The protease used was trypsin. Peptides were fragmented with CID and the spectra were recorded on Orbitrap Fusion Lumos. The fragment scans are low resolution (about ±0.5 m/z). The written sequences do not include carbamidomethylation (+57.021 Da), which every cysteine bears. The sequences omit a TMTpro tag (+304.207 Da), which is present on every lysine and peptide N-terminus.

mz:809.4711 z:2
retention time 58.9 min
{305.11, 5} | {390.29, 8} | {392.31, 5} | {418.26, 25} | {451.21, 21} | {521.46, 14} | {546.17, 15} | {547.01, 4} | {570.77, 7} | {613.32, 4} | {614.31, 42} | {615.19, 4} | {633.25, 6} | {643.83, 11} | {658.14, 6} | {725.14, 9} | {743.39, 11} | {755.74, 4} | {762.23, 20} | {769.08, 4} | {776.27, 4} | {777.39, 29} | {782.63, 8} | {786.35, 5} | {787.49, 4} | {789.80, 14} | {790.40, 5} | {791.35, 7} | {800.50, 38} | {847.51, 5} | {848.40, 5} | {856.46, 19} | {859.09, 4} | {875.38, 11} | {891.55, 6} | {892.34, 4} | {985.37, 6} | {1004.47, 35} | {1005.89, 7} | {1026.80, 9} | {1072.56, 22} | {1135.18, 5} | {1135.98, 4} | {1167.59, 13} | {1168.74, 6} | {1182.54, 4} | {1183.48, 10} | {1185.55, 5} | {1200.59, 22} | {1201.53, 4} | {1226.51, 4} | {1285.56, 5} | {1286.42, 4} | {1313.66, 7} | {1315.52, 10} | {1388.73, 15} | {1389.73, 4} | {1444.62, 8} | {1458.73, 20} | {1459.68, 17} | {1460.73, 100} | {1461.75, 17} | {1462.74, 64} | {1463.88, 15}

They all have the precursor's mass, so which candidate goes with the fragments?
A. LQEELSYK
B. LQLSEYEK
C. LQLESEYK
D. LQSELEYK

LQSELEYK, labeled D. b and y ions that find a matching peak: 8 for A, 8 for B, 10 for C and 14 for D.

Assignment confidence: confident, 99%
Assignments: 451.21 y1 | 614.31 y2 | 743.39 y3 | 856.46 y4 | 985.37 y5 | 1072.56 y6 | 1200.59 y7 | 418.26 b1 | 546.17 b2 | 633.25 b3 | 762.23 b4 | 875.38 b5 | 1004.47 b6 | 1167.59 b7 | 1182.54 y7-H2O | 1183.48 y7-NH3 | 390.29 a1 | 847.51 a5 | 800.50 precursor-H2O(2+) | 547.01 b2+i | 615.19 y2+i | 1168.74 b7+i | 1201.53 y7+i